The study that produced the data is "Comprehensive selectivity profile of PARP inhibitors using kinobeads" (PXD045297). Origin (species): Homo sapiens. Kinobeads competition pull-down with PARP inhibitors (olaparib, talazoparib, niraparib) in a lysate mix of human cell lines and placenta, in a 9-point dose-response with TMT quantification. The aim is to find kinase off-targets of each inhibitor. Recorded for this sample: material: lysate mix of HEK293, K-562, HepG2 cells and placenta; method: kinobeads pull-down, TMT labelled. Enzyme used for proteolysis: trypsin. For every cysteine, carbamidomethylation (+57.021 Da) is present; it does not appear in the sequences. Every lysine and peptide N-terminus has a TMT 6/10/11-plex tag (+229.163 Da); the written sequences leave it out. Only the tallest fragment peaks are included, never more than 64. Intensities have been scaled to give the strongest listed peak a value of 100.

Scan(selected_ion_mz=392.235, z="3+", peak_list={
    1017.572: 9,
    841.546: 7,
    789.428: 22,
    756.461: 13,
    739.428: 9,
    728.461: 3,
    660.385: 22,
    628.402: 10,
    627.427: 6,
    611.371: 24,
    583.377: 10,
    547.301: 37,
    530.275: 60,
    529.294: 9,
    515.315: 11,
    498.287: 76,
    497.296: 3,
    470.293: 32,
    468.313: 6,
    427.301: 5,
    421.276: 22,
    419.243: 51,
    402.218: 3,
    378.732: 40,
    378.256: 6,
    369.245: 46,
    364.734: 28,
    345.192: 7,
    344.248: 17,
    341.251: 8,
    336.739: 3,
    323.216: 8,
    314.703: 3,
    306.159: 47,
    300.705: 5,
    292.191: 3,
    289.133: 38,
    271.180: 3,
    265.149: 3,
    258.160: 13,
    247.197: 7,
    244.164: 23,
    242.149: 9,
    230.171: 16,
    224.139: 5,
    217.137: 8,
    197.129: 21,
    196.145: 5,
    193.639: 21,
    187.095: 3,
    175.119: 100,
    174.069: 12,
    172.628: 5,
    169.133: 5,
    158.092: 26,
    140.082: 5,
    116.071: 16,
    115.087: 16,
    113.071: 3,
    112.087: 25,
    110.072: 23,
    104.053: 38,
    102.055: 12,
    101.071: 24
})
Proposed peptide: REIQIMR, probability 50% / RELQIMR, probability 50%
I/L variants: identical fragment masses.
Precursor neutral mass: 1173.683 Da
Assignments (best match): Imm-Q 101.071; Imm-E 102.055; Imm-M 104.053; Imm-R-NH3 112.087; y1-NH3 158.092; y1 175.119; b1(2+) 193.639; cleaved tag 230.171; internal IQ 242.149; b2(2+) 258.160; y2-NH3 289.133; y2 306.159; b3(2+) 314.703; b4(2+) 378.732; y3-NH3 402.218; y3 419.243; b2-NH3 498.287; b2 515.315; y4-H2O 529.294; y4-NH3 530.275; y4 547.301; b3-NH3 611.371; b3 628.402; y5 660.385; a4 728.461; b4-NH3 739.428; b4 756.461; y6 789.428